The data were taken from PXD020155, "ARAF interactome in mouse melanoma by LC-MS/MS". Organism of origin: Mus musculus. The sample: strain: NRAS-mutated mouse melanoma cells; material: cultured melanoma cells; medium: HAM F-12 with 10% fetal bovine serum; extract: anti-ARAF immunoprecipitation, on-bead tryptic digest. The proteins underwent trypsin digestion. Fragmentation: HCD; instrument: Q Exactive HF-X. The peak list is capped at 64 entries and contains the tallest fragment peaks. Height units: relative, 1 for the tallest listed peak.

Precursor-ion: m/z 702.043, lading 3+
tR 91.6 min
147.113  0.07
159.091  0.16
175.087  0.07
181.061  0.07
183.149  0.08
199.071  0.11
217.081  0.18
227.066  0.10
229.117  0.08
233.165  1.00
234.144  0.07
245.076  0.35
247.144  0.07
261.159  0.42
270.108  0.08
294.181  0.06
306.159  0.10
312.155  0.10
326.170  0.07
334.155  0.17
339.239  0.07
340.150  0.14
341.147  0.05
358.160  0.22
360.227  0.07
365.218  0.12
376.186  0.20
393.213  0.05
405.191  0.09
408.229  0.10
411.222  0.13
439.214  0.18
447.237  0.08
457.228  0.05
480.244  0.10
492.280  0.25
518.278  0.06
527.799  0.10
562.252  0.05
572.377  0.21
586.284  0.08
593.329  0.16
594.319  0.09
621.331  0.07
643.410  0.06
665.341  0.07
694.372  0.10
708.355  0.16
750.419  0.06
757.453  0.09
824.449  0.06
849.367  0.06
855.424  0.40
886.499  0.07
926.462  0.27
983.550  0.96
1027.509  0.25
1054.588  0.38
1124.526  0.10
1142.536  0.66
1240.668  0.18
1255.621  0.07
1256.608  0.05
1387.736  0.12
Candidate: EDLVFIFWAPENAPLKSK
Confidence: near certain, 99%
Lower-ranked matches: none
Mods: none
Elemental formula: C101H150N22O27
Bond coverage: 13 of 17
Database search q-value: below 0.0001
Protein match: Cofilin-1 (Cfl1, P18760)
Protein's organism: Mus musculus
Neutral mass: 2103.107 Da
Order taken from the database: E1-D2, F5-I6, P14-K16
Annotated peaks: 147.113: y1, 234.144: y2, 572.377: y5, 643.410: y6, 757.453: y7, 886.499: y8, 983.550: y9, 492.280: y9^2, 1054.588: y10, 527.799: y10^2, 1240.668: y11, 1387.736: y12, 694.372: y12^2, 824.449: y14^2, 245.076: b2, 358.160: b3, 457.228: b4, 227.066: b2-H2O, 340.150: b3-H2O, 439.214: b4-H2O, 586.284: b5-H2O, 217.081: a2, 229.117: int. DL, 247.144: int. VF, 306.159: int. FW-CO, 334.155: int. FW, 339.239: int. PLK, 341.147: int. PEN, 360.227: int. LVF, 405.191: int. FWA, 408.229: int. FIF, 447.237: int. IFW, 518.278: int. IFWA, 159.091: immonium W
Likely also present: FLDTAFDLDAFK (2+, m/z 701.85): 261.159: b2, 294.181: y2, 365.218: y3, 376.186: b3, 480.244: y4, 593.329: y5, 708.355: y6, 855.424: y7, 926.462: y8, 1027.509: y9, 1142.536: y10, 1255.621: y11